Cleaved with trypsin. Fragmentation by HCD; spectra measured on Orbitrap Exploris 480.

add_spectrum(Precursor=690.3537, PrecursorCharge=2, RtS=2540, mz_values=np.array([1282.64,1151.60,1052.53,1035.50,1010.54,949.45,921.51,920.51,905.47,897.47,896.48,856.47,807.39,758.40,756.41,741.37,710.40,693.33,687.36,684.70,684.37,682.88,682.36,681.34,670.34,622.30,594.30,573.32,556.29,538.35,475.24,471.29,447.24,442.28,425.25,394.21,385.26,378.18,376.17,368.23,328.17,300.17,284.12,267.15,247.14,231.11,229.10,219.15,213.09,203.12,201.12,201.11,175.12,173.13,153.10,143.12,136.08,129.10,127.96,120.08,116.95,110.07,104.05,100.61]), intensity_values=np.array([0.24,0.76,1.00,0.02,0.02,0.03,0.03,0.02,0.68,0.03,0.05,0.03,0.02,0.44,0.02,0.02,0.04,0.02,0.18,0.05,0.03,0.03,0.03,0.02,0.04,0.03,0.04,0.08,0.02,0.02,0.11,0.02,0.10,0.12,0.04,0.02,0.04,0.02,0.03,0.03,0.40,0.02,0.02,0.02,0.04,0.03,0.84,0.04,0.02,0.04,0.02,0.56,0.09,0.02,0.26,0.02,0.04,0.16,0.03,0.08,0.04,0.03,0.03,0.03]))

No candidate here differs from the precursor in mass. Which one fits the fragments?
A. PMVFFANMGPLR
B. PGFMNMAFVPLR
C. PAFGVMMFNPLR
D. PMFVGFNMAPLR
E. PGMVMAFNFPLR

A. Ion types: b and y; matched: 15 for A, 3 for B, 3 for C, 8 for D and 3 for E.

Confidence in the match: firm
Labelled peaks:
1052.53  y9
229.10  b2
1151.60  y10
905.47  y8
201.11  a2
758.40  y7
328.17  b3
1282.64  y11
687.36  y6
442.28  y4
475.24  b4
447.24  a4
175.12  y1
120.08  imm F
573.32  y5
219.15  internal VF-CO
385.26  y3
425.25  y4-NH3
203.12  internal MV-CO
247.14  internal VF
104.05  imm M
368.23  y3-NH3
231.11  internal MV
622.30  b5
807.39  b7
681.34  p-H2O++
741.37  y7-NH3
556.29  y5-NH3
300.17  a3
394.21  internal VFF
378.18  internal MVF